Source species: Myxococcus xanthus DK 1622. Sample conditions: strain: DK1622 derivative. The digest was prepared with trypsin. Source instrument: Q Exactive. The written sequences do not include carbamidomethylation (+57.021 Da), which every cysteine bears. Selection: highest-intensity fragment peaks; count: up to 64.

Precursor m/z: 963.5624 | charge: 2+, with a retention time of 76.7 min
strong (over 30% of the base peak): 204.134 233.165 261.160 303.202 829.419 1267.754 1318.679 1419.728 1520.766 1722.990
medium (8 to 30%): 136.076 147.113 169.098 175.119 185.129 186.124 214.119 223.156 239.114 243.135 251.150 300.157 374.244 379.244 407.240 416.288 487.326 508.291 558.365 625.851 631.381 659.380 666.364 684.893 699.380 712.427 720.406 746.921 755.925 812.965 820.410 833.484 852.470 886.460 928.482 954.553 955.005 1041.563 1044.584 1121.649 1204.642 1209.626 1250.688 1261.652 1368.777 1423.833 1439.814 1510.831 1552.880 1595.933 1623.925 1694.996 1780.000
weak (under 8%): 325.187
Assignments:
  147.11 y(1)+
  185.13 AL internal
  186.12 y(2)-H2O+
  204.13 y(2)+
  214.12 GVG internal
  233.17 a(2)+
  243.14 LE internal
  261.16 b(2)+
  300.16 LEG internal
  303.20 y(3)+
  325.19 PQV internal
  374.24 b(3)+
  416.29 y(4)+
  487.33 y(5)+
  558.37 y(6)+
  631.38 a(6)+
  659.38 b(6)+
  684.89 b(13)++
  712.43 y(15)++
  720.41 b(14)++
  746.92 b(15)-H2O++
  755.93 b(15)++
  833.48 y(17)++
  954.55 prec-H2O++
  1044.58 b(10)+
  1267.75 y(13)+
  1368.78 b(13)+
  1423.83 y(15)+
  1439.81 b(14)+
  1510.83 b(15)+
  1552.88 y(16)+
  1595.93 a(16)+
  1623.93 b(16)+
  1695.00 a(17)+
  1722.99 b(17)+
  1780.00 b(18)+
Assignment: FLLEGVGTARPQVAALVGK
Confidence: firm, 99%
Chemical formula: C88H148N24O24; Monoisotopic mass: 1925.1098 Da; Cleavages seen: 11 of 18; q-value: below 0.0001; Source protein: Uncharacterized protein (MXAN_7516, Q1CXJ3); Protein positions: 43-61; Taxon: Myxococcus xanthus; Neutral mass: 1925.110 Da
Likely interfering peptide: GVLHTTGGYLVYAATTFR (2+, m/z 964.01): y(1)+ 175.12, b(4)+ 407.24, b(5)+ 508.29, y(7)+ 829.42, y(10)+ 1204.64, b(12)+ 1261.65, y(12)+ 1318.68, y(13)+ 1419.73